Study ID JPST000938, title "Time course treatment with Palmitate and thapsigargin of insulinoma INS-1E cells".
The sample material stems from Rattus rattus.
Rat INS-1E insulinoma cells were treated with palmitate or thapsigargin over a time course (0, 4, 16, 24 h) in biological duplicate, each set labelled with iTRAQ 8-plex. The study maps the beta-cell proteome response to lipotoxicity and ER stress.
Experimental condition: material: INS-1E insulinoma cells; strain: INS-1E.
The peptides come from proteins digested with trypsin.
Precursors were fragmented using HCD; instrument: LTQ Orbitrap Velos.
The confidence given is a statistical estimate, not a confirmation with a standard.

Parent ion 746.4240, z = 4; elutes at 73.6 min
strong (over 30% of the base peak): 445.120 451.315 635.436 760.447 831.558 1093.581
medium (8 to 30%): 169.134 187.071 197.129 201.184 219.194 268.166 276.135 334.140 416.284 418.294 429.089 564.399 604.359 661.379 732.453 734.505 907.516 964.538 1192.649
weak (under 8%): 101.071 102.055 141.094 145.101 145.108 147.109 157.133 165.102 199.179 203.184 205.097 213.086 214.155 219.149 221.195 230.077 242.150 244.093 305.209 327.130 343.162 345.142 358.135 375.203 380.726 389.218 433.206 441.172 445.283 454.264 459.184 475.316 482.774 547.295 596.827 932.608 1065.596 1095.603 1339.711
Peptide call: (itraq8)-IGEGVFGEVFQIINDQTPVALK(itraq8)
Estimated probability: 99%
Matched intensity: 72%
Bonds covered: 16 of 21
Protein match: Serine/threonine-protein kinase haspin (Haspin, A6HGI0)
Location: 443-464
Order taken from the database: Q11-Q16
Labelled peaks: Imm-Q (101.071), Imm-E (102.055), int PV-CO (169.134), int GE (187.071), int PV (197.129), int FG (205.097), int QI-CO (214.155), int ND (230.077), int QI (242.150), int DQ (244.093), int PVA (268.166), int FQ (276.135), cleaved tag (305.209), int DQT-H2O (327.130), int FGE (334.140), int IND (343.162), int DQT (345.142), int NDQ (358.135), int VFQ (375.203), int FQI (389.218), y5²⁺ (416.284), b1 (418.294), int EGVF (433.206), y1 (451.315), int NDQT (459.184), b2 (475.316), y2 (564.399), b3 (604.359), y3 (635.436), b4 (661.379), a5 (732.453), y4 (734.505), b5 (760.447), y5 (831.558), b6 (907.516), y6 (932.608), b7 (964.538), a8 (1065.596), b8 (1093.581), b9 (1192.649), b10 (1339.711)